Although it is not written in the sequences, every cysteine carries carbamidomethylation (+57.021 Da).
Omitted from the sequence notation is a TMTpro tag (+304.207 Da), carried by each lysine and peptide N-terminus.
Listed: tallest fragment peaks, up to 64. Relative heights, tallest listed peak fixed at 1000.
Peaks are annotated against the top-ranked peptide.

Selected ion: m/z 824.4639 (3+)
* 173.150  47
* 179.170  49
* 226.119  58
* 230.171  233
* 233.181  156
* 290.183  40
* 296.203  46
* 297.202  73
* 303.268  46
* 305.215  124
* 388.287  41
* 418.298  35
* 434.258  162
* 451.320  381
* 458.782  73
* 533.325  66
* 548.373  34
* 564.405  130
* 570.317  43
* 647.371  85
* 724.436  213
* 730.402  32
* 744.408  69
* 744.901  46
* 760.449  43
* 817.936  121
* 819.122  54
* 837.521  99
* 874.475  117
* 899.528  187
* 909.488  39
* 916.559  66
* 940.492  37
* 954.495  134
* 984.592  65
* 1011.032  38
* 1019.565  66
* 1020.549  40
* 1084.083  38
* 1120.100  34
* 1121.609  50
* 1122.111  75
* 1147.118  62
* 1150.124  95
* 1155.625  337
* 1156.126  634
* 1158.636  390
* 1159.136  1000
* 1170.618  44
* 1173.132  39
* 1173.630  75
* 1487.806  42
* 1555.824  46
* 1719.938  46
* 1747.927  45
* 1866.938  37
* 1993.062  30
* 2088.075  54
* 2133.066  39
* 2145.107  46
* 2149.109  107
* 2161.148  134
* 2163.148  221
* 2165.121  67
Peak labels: 451.320 is y1 +K, 564.405 is y2 +L, 724.436 is y3 +C, 837.521 is y4 +L, 984.592 is y5 +F, 1555.824 is y10, 1019.565 is y14++, 434.258 is b1 +E, 533.325 is b2 +V, 647.371 is b3 +N, 760.449 is b4 +L, 916.559 is b5 +R, 458.782 is b5++, 1487.806 is b10, 744.408 is b10++, 817.936 is b11++ +F, 1747.927 is b12 +L, 874.475 is b12++, 954.495 is b13++ +C, 1011.032 is b14++ +L, 899.528 is b5-NH3, 305.215 is whole tag
What it could be: {"EVNLRPQMSQFLCLK": 0.99}
Mods: only the fixed ones; Formula: C97[13C]14H185N25[15N]4O29S2; Theoretical neutral mass: 2470.3686 Da; Intensity explained: 33%; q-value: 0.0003; From protein: Proto-oncogene vav (VAV1, P15498); Protein positions: 59-73; Observed mass: 2470.370 Da; Order taken from the database: P6-Q10

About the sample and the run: Sample source (organism): Homo sapiens. Recorded for this sample: material: cells; health: childhood B cell precursor acute lymphoblastic leukemia; extract: soluble protein after heat treatment; fraction: 57. Peptides were produced with trypsin as the protease. MS2 spectra: HCD, acquired on Q Exactive HF.